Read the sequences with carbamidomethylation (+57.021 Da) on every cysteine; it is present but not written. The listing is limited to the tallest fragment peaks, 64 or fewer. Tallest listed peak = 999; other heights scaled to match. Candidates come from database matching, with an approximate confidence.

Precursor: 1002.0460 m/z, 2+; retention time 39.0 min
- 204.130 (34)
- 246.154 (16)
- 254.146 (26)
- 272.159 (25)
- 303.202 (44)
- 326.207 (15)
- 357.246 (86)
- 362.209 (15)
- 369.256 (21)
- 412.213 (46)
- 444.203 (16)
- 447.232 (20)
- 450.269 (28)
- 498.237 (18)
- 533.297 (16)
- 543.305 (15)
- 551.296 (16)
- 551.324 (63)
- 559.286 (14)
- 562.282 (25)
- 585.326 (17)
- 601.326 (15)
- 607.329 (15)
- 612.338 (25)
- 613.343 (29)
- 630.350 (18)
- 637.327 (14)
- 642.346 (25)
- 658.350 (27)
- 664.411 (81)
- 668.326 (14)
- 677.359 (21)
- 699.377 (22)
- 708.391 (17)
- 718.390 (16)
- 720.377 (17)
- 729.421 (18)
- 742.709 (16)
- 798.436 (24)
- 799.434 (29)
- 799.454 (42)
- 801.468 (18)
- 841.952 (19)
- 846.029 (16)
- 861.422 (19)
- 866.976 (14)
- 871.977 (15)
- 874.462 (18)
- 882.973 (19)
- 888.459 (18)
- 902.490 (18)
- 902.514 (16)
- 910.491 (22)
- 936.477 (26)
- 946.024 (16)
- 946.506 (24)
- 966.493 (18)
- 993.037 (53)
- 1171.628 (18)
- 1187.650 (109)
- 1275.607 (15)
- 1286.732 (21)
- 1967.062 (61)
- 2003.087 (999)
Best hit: LASLGTSSVGLDTHLTFVGK
Estimated confidence: very strong
Also possible: none
Elemental formula: C89H147N23O29
Calculated mass: 2002.0735 Da
Precursor mass error: +2.0 ppm
From protein: Flagellin FljK (fljK, P18913)
Position in protein: 201-220
Species: Caulobacter vibrioides
Fragment ions:
- 204.130 (34) (y2)
- 246.154 (16) (unknown)
- 254.146 (26) (b3-H2O)
- 272.159 (25) (b3)
- 303.202 (44) (y3)
- 326.207 (15) (unknown)
- 357.246 (86) (unknown)
- 362.209 (15) (internal-LTF)
- 369.256 (21) (unknown)
- 412.213 (46) (unknown)
- 444.203 (16) (unknown)
- 447.232 (20) (unknown)
- 450.269 (28) (y4)
- 498.237 (18) (unknown)
- 533.297 (16) (unknown)
- 543.305 (15) (b6)
- 551.296 (16) (unknown)
- 551.324 (63) (y5)
- 559.286 (14) (unknown)
- 562.282 (25) (unknown)
- 585.326 (17) (y11-H2O(2+))
- 601.326 (15) (unknown)
- 607.329 (15) (unknown)
- 612.338 (25) (b7-H2O)
- 613.343 (29) (unknown)
- 630.350 (18) (b7)
- 637.327 (14) (unknown)
- 642.346 (25) (unknown)
- 658.350 (27) (unknown)
- 664.411 (81) (y6)
- 668.326 (14) (unknown)
- 677.359 (21) (unknown)
- 699.377 (22) (b8-H2O)
- 708.391 (17) (unknown)
- 718.390 (16) (unknown)
- 720.377 (17) (unknown)
- 729.421 (18) (unknown)
- 742.709 (16) (unknown)
- 798.436 (24) (b9-H2O)
- 799.434 (29) (unknown)
- 799.454 (42) (unknown)
- 801.468 (18) (y7)
- 841.952 (19) (b17-H2O(2+))
- 846.029 (16) (unknown)
- 861.422 (19) (unknown)
- 866.976 (14) (unknown)
- 871.977 (15) (unknown)
- 874.462 (18) (unknown)
- 882.973 (19) (unknown)
- 888.459 (18) (unknown)
- 902.490 (18) (unknown)
- 902.514 (16) (y8)
- 910.491 (22) (unknown)
- 936.477 (26) (unknown)
- 946.024 (16) (unknown)
- 946.506 (24) (unknown)
- 966.493 (18) (unknown)
- 993.037 (53) (precursor-H2O(2+))
- 1171.628 (18) (unknown)
- 1187.650 (109) (y11)
- 1275.607 (15) (unknown)
- 1286.732 (21) (y12)
- 1967.062 (61) (unknown)
- 2003.087 (999) (precursor)

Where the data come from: This one is from Caulobacter vibrioides NA1000. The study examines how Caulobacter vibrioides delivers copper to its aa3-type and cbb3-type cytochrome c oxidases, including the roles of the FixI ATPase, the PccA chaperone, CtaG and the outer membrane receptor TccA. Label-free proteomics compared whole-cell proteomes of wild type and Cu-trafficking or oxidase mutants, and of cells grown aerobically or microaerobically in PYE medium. Conditions of this sample: strain: NA1000; material: whole cells. For digestion, trypsin was used. MS/MS acquired on timsTOF Pro.